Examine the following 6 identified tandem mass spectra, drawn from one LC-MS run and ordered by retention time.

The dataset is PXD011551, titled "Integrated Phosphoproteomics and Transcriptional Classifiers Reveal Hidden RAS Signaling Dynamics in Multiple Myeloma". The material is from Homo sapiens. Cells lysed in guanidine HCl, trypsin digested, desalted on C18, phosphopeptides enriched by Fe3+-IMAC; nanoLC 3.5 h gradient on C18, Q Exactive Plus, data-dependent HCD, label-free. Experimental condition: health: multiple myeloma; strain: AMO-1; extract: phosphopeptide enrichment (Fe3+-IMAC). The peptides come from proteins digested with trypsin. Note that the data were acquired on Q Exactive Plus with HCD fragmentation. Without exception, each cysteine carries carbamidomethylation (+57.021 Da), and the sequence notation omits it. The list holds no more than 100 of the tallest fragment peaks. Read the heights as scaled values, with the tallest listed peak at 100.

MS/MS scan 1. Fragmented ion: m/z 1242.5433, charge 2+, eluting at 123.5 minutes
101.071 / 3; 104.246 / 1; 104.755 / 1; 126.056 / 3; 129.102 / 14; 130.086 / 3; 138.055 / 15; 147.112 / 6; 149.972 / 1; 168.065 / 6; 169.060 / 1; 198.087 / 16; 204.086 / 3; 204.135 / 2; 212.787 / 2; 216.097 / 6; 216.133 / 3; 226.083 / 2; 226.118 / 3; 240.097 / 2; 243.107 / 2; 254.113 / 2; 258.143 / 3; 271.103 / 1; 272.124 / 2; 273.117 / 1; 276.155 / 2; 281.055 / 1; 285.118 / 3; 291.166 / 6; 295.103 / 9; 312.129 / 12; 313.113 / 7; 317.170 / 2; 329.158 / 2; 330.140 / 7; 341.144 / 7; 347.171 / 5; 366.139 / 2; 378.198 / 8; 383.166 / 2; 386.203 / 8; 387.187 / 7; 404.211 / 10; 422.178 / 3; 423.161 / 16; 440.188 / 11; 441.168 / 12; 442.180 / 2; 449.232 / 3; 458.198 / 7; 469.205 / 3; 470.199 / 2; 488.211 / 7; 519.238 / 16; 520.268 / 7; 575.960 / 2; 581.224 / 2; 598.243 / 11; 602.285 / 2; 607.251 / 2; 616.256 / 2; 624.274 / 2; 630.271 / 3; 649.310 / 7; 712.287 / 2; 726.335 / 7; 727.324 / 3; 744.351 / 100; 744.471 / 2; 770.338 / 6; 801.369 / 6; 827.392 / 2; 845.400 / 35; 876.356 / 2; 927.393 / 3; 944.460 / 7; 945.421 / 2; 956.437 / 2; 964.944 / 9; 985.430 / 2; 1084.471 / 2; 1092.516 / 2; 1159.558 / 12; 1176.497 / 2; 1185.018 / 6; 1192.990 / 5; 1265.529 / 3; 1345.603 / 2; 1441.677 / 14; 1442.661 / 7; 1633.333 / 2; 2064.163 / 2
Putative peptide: QGGSQPSSFS[+79.9663]PGQSQVTPQDQEK
Confidence: probable
Competing matches: -
Precursor error: +4.8 ppm
Bonds covered: 12 of 22
Precursor neutral mass: 2483.072 Da
Order taken from the database: Q1-G3, P6-S10, P11-Q13, S14-Q15, P18-Q19
Fragment ions:
a1 101.07
y1-H2O 129.10
y1-NH3 130.09
y1 147.11
b2-NH3 169.06
internal-SQ-H2O 198.09
internal-SQ 216.10
b3-NH3 226.08
internal-QP 226.12
b3 243.11
internal-PSS-H2O 254.11
y2-H2O 258.14
internal-PSS 272.12
internal-GSQ 273.12
y2 276.16
b4-H2O 312.13
b4-NH3 313.11
b4 330.14
internal-PQD 341.14
y3-H2O 386.20
y3-NH3 387.19
y3 404.21
b5-H2O 440.19
b5-NH3 441.17
b5 458.20
internal-PQDQ 469.21
y4 519.24
internal-PQDQE 598.24
b7-H2O 624.27
y5-NH3 630.27
b8-NH3 712.29
y6-H2O 726.34
y6-NH3 727.32
y6 744.35
y7-H2O 827.39
y7 845.40
y8 944.46
y18-H3PO4²⁺ 964.94
y10 1159.56
y13 1441.68

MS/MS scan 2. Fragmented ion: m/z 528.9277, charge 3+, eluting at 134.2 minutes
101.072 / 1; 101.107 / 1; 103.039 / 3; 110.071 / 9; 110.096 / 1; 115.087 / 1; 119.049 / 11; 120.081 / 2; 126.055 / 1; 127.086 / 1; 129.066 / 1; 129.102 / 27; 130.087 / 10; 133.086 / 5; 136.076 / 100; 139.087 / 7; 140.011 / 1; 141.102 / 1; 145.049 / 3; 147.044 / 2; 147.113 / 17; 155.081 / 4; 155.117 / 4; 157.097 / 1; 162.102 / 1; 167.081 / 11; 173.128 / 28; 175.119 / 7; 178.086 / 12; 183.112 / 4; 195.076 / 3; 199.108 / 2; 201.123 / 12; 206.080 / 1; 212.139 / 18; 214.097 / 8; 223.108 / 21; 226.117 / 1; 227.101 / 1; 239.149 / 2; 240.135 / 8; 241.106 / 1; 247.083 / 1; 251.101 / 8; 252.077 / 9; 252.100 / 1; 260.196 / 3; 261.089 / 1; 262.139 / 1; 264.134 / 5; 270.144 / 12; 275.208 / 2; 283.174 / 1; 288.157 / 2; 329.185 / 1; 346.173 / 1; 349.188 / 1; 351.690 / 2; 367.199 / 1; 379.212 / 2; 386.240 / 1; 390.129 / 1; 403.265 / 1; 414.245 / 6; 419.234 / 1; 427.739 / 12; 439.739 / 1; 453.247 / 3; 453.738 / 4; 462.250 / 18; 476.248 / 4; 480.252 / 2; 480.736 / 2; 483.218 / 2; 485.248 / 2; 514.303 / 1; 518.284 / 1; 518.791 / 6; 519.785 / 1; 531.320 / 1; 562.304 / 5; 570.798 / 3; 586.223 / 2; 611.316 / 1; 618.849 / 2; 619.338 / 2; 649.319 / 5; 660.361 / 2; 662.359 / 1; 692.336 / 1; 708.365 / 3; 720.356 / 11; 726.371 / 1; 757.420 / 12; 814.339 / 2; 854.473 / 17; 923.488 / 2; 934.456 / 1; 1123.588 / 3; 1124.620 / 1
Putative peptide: YSISLS[+79.9663]PPEQQKK
Confidence: secure
Competing matches: -
Precursor error: +1.0 ppm
Bonds covered: 8 of 12
Precursor neutral mass: 1583.761 Da
Order taken from the database: Y1-S2, I3-S6
Fragment ions:
immonium Q 101.07
immonium K 101.11
y1-H2O 129.10
y1-NH3 130.09
immonium Y 136.08
y1 147.11
internal-SI-CO 173.13
internal-SI-H2O 183.11
internal-PE-CO 199.11
internal-SI 201.12
a2 223.11
internal-PE 227.10
b2 251.10
internal-SIS-H2O 270.14
y2 275.21
internal-SIS 288.16
b3-H2O 346.17
y6²⁺ 379.21
y3-NH3 386.24
y3 403.27
y7²⁺ 427.74
y8-H3PO4²⁺ 462.25
internal-PEQQ 483.22
y4-NH3 514.30
y9-H3PO4²⁺ 518.79
y4 531.32
y10-H3PO4²⁺ 562.30
internal-PEQQK 611.32
y11-H3PO4²⁺ 618.85
y5 660.36
y12-H3PO4²⁺ 662.36
internal-PPEQQK 708.37
y6 757.42
y7 854.47
y8-H3PO4 923.49

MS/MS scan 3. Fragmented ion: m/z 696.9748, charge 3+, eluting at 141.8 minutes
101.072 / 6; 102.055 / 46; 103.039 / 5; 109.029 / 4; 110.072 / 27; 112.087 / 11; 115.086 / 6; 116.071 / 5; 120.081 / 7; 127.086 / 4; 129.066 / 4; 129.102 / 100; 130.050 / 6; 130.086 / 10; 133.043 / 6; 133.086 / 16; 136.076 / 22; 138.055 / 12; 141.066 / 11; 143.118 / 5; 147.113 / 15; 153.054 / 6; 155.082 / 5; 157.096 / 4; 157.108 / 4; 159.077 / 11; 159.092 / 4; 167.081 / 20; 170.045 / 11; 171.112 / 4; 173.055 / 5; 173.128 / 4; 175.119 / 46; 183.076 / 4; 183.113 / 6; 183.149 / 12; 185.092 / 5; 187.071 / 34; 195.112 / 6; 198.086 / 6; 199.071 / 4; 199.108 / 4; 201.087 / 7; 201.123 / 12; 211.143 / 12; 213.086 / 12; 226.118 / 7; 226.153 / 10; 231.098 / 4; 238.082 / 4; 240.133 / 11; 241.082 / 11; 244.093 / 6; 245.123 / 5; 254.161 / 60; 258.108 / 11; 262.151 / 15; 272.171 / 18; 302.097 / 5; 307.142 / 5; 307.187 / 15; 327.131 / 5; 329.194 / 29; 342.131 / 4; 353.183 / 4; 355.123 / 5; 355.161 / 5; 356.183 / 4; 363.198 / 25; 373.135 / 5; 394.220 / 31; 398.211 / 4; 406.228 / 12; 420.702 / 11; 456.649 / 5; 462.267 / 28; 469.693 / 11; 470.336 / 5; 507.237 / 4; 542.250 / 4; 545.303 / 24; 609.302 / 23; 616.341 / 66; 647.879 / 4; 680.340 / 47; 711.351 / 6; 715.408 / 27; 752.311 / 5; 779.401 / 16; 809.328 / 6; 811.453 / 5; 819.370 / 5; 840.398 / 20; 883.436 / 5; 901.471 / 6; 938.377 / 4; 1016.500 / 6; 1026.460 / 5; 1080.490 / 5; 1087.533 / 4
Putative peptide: RPAS[+79.9663]PYGEADGEVAM[+15.9949]VTSR
Confidence: secure
Competing matches: -
Precursor error: +2.0 ppm
Bonds covered: 12 of 18
Precursor neutral mass: 2087.903 Da
Order taken from the database: R1-P2, A3-Y6, D10-E12
Fragment ions:
immonium E 102.06
immonium R-NH3 112.09
immonium Y 136.08
y1-H2O 157.11
y1 175.12
internal-ADG 244.09
y2-NH3 245.12
b2 254.16
internal-GEA 258.11
y2 262.15
internal-DGE 302.10
b3-H2O 307.19
b7-H3PO4²⁺ 356.18
y3 363.20
internal-GEAD 373.14
b4-H3PO4 394.22
b8-H3PO4²⁺ 420.70
y4 462.27
b8²⁺ 469.69
b11-H3PO4²⁺ 542.25
y5-CH4SO 545.30
y5 609.30
y6-CH4SO 616.34
y6 680.34
b7-H3PO4 711.35
y7-CH4SO 715.41
b6 752.31
y7 779.40
b7 809.33
b8-H3PO4 840.40
y9-CH4SO 901.47
b8 938.38
y10-CH4SO 1016.50
b10-H3PO4 1026.46
y10 1080.49
y11-CH4SO 1087.53

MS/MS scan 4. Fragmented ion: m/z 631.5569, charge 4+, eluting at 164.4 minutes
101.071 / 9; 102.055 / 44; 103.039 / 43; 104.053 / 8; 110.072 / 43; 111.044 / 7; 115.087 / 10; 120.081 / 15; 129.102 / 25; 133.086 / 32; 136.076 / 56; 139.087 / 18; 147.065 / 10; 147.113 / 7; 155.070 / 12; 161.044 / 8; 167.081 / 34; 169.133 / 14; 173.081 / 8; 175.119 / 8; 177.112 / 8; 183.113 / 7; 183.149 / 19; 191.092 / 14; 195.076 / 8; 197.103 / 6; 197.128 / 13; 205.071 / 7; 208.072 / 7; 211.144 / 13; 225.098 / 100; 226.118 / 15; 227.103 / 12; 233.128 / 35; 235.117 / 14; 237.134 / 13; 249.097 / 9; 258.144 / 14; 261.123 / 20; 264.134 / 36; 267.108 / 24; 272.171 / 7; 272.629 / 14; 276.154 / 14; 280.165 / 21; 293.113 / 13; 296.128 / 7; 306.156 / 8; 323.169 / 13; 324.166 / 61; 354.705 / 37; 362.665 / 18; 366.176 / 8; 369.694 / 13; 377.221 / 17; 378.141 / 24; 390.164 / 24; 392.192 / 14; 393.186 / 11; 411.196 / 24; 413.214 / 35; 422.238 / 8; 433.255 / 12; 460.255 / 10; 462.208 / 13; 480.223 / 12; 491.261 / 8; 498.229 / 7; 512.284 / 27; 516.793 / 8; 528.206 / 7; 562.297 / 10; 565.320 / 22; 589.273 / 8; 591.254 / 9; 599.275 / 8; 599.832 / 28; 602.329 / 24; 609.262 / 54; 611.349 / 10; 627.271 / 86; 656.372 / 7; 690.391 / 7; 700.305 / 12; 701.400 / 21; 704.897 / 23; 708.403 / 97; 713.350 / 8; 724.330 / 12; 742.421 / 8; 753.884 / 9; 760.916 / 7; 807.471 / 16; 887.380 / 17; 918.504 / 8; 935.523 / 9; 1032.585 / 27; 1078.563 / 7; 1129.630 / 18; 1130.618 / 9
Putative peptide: SHVSSEPYEPIS[+79.9663]PPQVPVVHEK isolated at M+1
Confidence: probable
Competing matches: -
Bonds covered: 18 of 21
Precursor neutral mass: 2522.198 Da (M+1 peak)
Order taken from the database: S1-H2, P10-S12
Fragment ions:
immonium Q 101.07
immonium E 102.06
immonium H 110.07
y1-H2O 129.10
immonium Y 136.08
y1 147.11
internal-VP-CO 169.13
internal-PI-CO 183.15
a2 197.10
internal-VP 197.13
internal-PI 211.14
b2 225.10
internal-PQ 226.12
internal-EP 227.10
internal-PY-CO 233.13
internal-HV 237.13
internal-HE-H2O 249.10
y2-H2O 258.14
internal-PY 261.12
internal-HE 267.11
y2 276.15
internal-YE 293.11
b3-H2O 306.16
internal-PPQ 323.17
b3 324.17
y6²⁺ 354.71
b7²⁺ 362.67
internal-VHE 366.18
y10³⁺ 377.22
internal-PIS[+79.9663] 378.14
internal-EPY 390.16
b4-H2O 393.19
b4 411.20
y3 413.21
internal-PPQV 422.24
internal-PVVH 433.26
b5-H2O 480.22
b5 498.23
y4 512.28
y9²⁺ 516.79
internal-PVVHE 562.30
y10²⁺ 565.32
a6 599.28
y11-H3PO4²⁺ 599.83
b6-H2O 609.26
y5 611.35
b6 627.27
y12-H3PO4²⁺ 656.37
y6-H2O 690.39
internal-PIS[+79.9663]PPQ 700.31
y13-H3PO4²⁺ 704.90
y6 708.40
b7 724.33
y13²⁺ 753.88
y7 807.47
b8 887.38
y8-NH3 918.50
y8 935.52
y9 1032.59
y10 1129.63

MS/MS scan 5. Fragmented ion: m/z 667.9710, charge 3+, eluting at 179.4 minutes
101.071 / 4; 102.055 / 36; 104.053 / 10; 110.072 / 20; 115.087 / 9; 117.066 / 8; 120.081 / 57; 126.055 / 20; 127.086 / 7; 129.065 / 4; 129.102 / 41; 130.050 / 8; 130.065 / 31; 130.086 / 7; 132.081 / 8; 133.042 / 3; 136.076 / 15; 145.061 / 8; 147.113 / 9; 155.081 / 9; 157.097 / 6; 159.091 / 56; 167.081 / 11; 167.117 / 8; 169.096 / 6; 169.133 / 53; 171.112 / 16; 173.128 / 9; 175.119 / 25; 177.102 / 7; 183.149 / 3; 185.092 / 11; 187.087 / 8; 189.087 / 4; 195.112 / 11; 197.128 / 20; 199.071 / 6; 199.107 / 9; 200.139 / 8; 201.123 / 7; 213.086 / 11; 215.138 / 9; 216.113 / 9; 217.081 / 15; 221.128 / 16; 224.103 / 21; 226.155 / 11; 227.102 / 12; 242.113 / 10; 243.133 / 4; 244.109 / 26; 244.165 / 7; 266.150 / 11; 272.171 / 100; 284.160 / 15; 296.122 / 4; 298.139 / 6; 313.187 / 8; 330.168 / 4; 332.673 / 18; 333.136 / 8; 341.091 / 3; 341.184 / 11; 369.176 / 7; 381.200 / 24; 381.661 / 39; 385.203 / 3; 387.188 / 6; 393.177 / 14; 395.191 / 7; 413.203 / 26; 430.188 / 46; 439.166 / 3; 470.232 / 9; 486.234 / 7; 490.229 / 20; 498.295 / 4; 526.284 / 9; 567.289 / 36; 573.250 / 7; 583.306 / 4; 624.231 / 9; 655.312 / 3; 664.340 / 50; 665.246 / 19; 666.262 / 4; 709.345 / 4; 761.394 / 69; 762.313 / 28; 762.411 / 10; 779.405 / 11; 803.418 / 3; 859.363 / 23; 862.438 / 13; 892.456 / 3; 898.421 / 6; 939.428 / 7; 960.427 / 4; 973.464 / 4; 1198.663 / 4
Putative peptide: GSPVSEIGWETPPPES[+79.9663]PR
Confidence: secure
Competing matches: -
Precursor error: +1.5 ppm
Bonds covered: 10 of 17
Precursor neutral mass: 2000.891 Da
Order taken from the database: G1-S2, S5-E10, P14-E15
Fragment ions:
immonium E 102.06
a2 117.07
b2 145.06
internal-SP-CO 157.10
immonium W 159.09
internal-SP-H2O 167.08
internal-PP-CO 167.12
internal-PV-CO 169.13
internal-IG 171.11
y1 175.12
internal-SP 185.09
internal-SE-CO 189.09
internal-PP 195.11
internal-PV 197.13
internal-SE-H2O 199.07
internal-TP 199.11
internal-EI-CO 215.14
internal-GW-CO 216.11
internal-SE 217.08
b3-H2O 224.10
internal-PE 227.10
b3 242.11
internal-EI 243.13
internal-GW 244.11
internal-SPV-H2O 266.15
y2 272.17
internal-SPV 284.16
a4 313.19
internal-SEI 330.17
y6-H3PO4²⁺ 332.67
y5²⁺ 333.14
b4 341.18
y7-H3PO4²⁺ 381.20
y6²⁺ 381.66
internal-SEIG 387.19
internal-PVSE 413.20
y7²⁺ 430.19
y3 439.17
y4-H3PO4 470.23
internal-EIGW 486.23
internal-PVSEI 526.28
y5-H3PO4 567.29
internal-PVSEIG 583.31
y6-H3PO4 664.34
b8-H2O 709.35
y7-H3PO4 761.39
y6 762.31
y7 859.36
y8-H3PO4 862.44
y8 960.43

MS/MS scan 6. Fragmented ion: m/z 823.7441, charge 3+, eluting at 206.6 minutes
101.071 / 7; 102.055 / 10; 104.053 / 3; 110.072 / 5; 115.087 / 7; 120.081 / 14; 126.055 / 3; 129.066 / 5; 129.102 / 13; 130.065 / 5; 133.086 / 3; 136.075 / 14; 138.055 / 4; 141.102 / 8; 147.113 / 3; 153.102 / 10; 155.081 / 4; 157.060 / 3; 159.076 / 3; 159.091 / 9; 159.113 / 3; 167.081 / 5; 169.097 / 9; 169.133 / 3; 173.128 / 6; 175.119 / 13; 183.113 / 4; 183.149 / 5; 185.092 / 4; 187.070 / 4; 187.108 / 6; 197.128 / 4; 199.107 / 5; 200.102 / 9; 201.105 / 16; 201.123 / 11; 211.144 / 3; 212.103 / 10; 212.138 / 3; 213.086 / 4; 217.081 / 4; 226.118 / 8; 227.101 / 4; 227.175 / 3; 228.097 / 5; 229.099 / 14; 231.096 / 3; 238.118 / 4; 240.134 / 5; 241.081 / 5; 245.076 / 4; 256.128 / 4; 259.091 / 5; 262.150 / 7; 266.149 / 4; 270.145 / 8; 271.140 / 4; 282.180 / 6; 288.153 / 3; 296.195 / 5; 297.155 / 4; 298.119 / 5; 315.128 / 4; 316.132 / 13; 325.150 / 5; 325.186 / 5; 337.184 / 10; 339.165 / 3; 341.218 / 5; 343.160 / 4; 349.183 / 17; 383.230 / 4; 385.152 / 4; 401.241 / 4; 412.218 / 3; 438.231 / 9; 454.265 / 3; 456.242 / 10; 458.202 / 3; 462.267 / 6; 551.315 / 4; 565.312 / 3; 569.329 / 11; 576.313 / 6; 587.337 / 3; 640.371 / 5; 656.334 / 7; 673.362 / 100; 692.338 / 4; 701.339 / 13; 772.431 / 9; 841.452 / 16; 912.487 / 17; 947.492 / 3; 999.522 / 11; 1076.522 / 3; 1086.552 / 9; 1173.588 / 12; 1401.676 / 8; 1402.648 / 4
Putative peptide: LSVSSLLAAGAPMSSSAS[+79.9663]VPNLSSR
Confidence: secure
Competing matches: -
Precursor error: +5.0 ppm
Bonds covered: 9 of 24
Precursor neutral mass: 2468.210 Da
Order taken from the database: L1-S2, V3-L6, L7-S18
Fragment ions:
internal-AG-CO 101.07
immonium M 104.05
internal-AG 129.07
internal-AP-CO 141.10
internal-SA 159.08
internal-SV-CO 159.11
internal-AP 169.10
internal-VP-CO 169.13
a2 173.13
y1 175.12
b2-H2O 183.11
internal-SV 187.11
internal-VP 197.13
internal-AAG 200.10
internal-PM-CO 201.11
b2 201.12
internal-PN 212.10
internal-GAP 226.12
internal-LL 227.18
internal-PM 229.10
y2 262.15
internal-SSL-H2O 270.15
internal-AAGA 271.14
b3-H2O 282.18
internal-SSL 288.15
internal-AGAP 297.16
internal-PMS-H2O 298.12
internal-PMS 316.13
internal-PNL 325.19
y6²⁺ 337.18
y3 349.18
internal-SSLL 401.24
internal-PNLS 412.22
b5-H2O 456.24
y4 462.27
b6-H2O 569.33
y5 576.31
b6 587.34
y6-NH3 656.33
y6 673.36
y14-H3PO4²⁺ 701.34
y7 772.43
y8-H3PO4 841.45
y9-H3PO4 912.49
y10-H3PO4 999.52
y11-H3PO4 1086.55
y12-H3PO4 1173.59
y14-H3PO4 1401.68